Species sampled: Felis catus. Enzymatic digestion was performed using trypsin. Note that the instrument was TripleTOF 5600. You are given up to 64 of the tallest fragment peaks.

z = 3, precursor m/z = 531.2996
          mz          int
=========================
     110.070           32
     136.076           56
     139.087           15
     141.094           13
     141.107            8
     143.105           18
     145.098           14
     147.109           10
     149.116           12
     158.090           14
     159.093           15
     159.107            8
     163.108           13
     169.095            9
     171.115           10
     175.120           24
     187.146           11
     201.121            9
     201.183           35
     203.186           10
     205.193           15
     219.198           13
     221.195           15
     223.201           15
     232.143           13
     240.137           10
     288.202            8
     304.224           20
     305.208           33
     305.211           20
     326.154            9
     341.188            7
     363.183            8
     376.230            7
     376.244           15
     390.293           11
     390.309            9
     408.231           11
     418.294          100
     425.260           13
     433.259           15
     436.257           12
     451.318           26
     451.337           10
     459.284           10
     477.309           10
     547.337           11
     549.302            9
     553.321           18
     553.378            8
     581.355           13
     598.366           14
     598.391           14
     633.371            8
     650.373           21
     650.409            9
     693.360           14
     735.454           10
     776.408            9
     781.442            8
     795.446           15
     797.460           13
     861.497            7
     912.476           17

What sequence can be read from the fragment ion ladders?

Converting the precursor at m/z 531.2996 (3+) to neutral mass gives 1590.877 Da.

y series read C-terminus first; origin at water plus a proton (19.018):
y1 175.120: +156.102 = R
y2 288.202: +113.082 = L/I
y3 425.260: +137.058 = H
y4 553.321: +128.061 = Q
y5 650.373: +97.052 = P
y7 912.476: +262.103 = maybe D + F; order not shown
Beyond the last y ion, up to the whole peptide (MH+): 679.41 = an unassigned stretch

The b series is read from the N-terminus and starts from a proton (1.007):
b1 418.294: +417.287 = L/I with the terminal +304.21
b2 581.355: +163.061 = Y
b4 795.446: +214.091 = maybe D + V; order not shown

The complement of y 912.476 lies 99.06 from b 581.355: V
The complement of y 912.476 lies 115.03 from b 795.446: D
The complement of y 650.373 lies 147.07 from b 795.446: F

The matched peptide reads [+304.2054]-LYVDFPQHLR and has a calculated mass of 1590.883 Da. The masses do not tell L from I, so that choice is not read from the ladders.

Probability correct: 0.99
Fragment assignments: {"y1": 175.120, "y2": 288.202, "y3": 425.260, "y4": 553.321, "y5": 650.373, "y7": 912.476, "b1": 418.294, "b2": 581.355, "b4": 795.446, "y1-NH3": 158.090, "y3-NH3": 408.231, "a1": 390.309, "imm H": 110.070, "imm Y": 136.076, "intact tag": 305.211}